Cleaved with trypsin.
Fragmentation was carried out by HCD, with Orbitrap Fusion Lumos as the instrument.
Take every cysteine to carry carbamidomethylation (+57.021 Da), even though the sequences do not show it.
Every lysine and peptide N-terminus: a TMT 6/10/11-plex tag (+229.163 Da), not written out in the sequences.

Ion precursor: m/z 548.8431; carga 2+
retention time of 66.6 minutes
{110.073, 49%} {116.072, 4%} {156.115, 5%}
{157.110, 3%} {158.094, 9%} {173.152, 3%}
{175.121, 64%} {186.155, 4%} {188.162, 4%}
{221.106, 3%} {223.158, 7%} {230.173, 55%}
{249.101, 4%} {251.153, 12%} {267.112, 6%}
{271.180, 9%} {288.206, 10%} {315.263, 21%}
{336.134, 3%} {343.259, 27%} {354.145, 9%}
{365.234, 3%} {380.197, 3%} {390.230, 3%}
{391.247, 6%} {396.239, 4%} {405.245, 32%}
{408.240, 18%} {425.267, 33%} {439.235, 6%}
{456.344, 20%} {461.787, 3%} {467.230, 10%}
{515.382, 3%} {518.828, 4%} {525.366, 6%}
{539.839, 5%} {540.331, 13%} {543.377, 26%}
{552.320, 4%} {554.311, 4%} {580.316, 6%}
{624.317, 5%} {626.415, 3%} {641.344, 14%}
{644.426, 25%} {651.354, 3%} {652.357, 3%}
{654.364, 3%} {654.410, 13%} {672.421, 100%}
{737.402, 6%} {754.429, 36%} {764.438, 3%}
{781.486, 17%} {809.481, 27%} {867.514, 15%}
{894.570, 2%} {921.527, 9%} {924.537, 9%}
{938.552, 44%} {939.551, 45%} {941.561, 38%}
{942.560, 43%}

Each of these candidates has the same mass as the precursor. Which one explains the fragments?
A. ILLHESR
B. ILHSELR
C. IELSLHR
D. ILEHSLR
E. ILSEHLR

E - ILSEHLR. Tally of matched b and y ions: 6 for A, 9 for B, 6 for C, 9 for D and 13 for E.

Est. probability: 99%
Marked peaks: 110.073 is imm H; 157.110 is y1-H2O; 158.094 is y1-NH3; 175.121 is y1; 223.158 is internal HL-CO; 230.173 is cleaved tag; 249.101 is internal EH-H2O; 251.153 is internal HL; 267.112 is internal EH; 271.180 is y2-NH3; 288.206 is y2; 315.263 is a1; 336.134 is internal SEH-H2O; 343.259 is b1; 354.145 is internal SEH; 380.197 is internal EHL; 396.239 is b5-H2O++; 405.245 is b5++; 408.240 is y3-NH3; 425.267 is y3; 456.344 is b2; 461.787 is b6++; 467.230 is internal LSEH; 515.382 is a3; 525.366 is b3-H2O; 539.839 is precursor-H2O++; 540.331 is precursor-NH3++; 543.377 is b3; 554.311 is y4; 624.317 is y5-NH3; 641.344 is y5; 644.426 is a4; 654.410 is b4-H2O; 672.421 is b4; 737.402 is y6-NH3; 754.429 is y6; 781.486 is a5; 809.481 is b5